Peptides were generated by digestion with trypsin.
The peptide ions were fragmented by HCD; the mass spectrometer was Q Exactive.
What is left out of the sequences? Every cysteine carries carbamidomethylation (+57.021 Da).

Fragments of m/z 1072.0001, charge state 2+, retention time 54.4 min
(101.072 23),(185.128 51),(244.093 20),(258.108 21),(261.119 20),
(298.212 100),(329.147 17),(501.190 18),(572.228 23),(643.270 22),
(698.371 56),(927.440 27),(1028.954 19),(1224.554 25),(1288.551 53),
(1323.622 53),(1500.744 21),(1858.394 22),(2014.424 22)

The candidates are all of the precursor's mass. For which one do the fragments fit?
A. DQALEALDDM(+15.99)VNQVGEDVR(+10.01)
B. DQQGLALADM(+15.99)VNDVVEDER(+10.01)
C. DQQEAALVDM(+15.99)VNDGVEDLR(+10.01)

(C)

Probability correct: 99%
Peak labels:
  185.128 y1
  298.212 y2
  698.371 y6
  927.440 y8
  1500.744 y13
  244.093 b2
  501.190 b4
  572.228 b5
  643.270 b6
  258.108 internal QE
  329.147 internal QEA
  101.072 Q immonium